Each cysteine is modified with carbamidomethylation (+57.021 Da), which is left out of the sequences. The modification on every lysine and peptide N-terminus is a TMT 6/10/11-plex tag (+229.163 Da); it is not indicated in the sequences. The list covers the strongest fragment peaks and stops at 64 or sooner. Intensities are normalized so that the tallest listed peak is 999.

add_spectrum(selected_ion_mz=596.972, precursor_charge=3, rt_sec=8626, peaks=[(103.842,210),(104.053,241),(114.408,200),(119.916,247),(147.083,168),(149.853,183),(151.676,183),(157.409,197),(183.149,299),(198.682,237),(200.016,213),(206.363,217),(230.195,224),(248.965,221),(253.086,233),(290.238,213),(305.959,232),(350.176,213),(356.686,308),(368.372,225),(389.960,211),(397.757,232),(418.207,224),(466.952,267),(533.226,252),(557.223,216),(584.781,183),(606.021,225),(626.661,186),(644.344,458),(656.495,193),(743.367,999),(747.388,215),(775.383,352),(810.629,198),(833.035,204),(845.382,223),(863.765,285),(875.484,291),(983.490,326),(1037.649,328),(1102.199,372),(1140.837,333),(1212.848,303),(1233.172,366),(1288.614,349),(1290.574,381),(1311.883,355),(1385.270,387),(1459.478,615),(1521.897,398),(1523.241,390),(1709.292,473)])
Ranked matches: {"ELDGMASLPIDENR": "90%"}
Monoisotopic mass: 1787.8927 Da | Bonds covered: 5 of 13 | Species: Mytilus galloprovincialis
Identified fragments: 104.053 is immonium M, 418.207 is y3, 533.226 is y4, 644.344 is b4, 743.367 is y6, 747.388 is a5, 775.383 is b5

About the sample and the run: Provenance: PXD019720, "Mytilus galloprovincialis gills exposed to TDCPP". Organism of origin: Mytilus galloprovincialis. Experimental condition: run type: fraction series; material: gills; mixed conditions: control, solvent control (acetone) and TDCPP 10 µg/L at 7 and 28 days; extract: high pH reversed-phase peptide fraction; fraction: fraction 1. Enzymatic digestion was performed using trypsin. The peptides were measured on LTQ Orbitrap Elite.